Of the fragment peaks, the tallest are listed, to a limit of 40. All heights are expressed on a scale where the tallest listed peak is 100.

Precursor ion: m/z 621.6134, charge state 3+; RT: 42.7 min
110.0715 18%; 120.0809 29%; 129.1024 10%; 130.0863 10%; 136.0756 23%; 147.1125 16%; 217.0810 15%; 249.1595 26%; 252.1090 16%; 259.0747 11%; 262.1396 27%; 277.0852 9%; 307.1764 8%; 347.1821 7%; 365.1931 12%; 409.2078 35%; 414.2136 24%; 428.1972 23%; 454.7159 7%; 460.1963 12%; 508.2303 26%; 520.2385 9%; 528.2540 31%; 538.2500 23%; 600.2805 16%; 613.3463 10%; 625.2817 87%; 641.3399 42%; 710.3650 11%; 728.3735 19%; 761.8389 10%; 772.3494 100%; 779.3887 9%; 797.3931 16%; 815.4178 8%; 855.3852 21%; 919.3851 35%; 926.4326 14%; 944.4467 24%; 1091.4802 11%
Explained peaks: 110.0715 -> immonium H | 120.0809 -> immonium F | 129.1024 -> y1-H2O | 130.0863 -> y1-NH3 | 136.0756 -> immonium Y | 147.1125 -> y1 | 217.0810 -> internal SE | 249.1595 -> a2 | 252.1090 -> internal HN | 259.0747 -> internal EM[Oxidation]-H2O | 262.1396 -> y2 | 277.0852 -> internal EM[Oxidation] | 365.1931 -> internal IHN | 409.2078 -> y3 | 414.2136 -> b3 | 428.1972 -> y7-CH4SO²⁺ | 460.1963 -> y7²⁺ | 520.2385 -> y4-H2O | 528.2540 -> b4 | 538.2500 -> y4 | 600.2805 -> p-CH4SO³⁺ | 613.3463 -> a5 | 625.2817 -> y5 | 641.3399 -> b5 | 710.3650 -> b6-H2O | 728.3735 -> b6 | 772.3494 -> y6 | 797.3931 -> b7-H2O | 855.3852 -> y7-CH4SO | 919.3851 -> y7 | 926.4326 -> b8-H2O | 944.4467 -> b8 | 1091.4802 -> b9
Peptide: YIHNLSSEM[Oxidation]FSEFDK
Assignment confidence: almost certain, 99%
Mods: oxidation on M9 | Chemical formula: C83H119N19O28S | Calculated mass: 1861.8193 Da | Precursor error: -0.5 ppm | Matched intensity: 91% | Neutral mass: 1861.818 Da | Order taken from the database: Y1-H3, S7-E8

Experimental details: This one is from Homo sapiens. Ions fragmented via HCD.